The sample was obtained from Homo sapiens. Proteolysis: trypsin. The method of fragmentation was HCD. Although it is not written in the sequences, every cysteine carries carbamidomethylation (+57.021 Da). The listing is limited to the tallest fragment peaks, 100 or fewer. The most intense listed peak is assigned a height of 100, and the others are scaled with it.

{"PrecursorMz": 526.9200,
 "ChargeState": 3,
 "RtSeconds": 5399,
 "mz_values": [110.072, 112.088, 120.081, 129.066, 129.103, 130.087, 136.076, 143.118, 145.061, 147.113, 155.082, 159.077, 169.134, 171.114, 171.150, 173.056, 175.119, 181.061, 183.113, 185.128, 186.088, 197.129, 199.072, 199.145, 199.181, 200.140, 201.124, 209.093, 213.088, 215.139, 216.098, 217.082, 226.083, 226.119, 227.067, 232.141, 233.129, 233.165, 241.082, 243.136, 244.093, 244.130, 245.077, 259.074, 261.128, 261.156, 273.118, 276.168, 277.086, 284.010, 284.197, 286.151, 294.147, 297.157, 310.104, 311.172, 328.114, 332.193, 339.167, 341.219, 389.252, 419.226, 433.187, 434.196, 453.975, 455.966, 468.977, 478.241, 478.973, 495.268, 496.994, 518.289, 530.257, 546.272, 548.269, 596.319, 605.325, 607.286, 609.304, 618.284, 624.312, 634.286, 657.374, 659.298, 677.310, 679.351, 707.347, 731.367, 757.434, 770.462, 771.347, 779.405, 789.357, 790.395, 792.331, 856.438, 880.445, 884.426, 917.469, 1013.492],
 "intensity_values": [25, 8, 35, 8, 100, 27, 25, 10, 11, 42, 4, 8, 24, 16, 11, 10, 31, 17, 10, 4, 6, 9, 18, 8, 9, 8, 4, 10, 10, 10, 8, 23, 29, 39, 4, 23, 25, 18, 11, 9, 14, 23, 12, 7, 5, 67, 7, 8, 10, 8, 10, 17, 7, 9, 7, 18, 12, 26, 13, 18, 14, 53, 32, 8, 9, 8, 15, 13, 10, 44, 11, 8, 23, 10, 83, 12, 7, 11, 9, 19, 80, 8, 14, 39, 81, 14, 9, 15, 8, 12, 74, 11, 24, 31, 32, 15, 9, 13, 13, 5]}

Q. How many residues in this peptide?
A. A total of 13 residues.

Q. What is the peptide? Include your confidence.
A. ENLREM(+15.99)IEESANK 0.99

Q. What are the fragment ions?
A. immonium R-NH3 = 112.09; y1-H2O = 129.10; y1-NH3 = 130.09; y1 = 147.11; SA internal = 159.08; AN internal = 186.09; ES-H2O internal = 199.07; IE-CO internal = 215.14; a2 = 216.10; ES internal = 217.08; b2-H2O = 226.08; b2-NH3 = 227.07; IE internal = 243.14; b2 = 244.09; y2-NH3 = 244.13; EM(+15.99)-H2O internal = 259.07; M(+15.99)I internal = 261.13; y2 = 261.16; SAN internal = 273.12; EM(+15.99) internal = 277.09; RE internal = 286.15; y3 = 332.19; b3-H2O = 339.17; y4 = 419.23; REM(+15.99) internal = 433.19; b4-H2O = 495.27; y5-H2O = 530.26; LREM(+15.99) internal = 546.27; y5 = 548.27; b5-H2O = 624.31; y6-H2O = 659.30; y6 = 677.31; b6-H2O = 771.35; b6 = 789.36; y7 = 790.40; b7-H2O = 884.43

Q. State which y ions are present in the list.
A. y1, y2, y3, y4, y5, y6 and y7.

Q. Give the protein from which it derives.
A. Cell division control protein 45 homolog (CDC45, O75419), residues 338 to 350.

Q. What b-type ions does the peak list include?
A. b2 and b6.

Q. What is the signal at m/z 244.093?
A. The identity of the m/z 244.093 peak is b2: the first 2 residues (EN), charge 1+.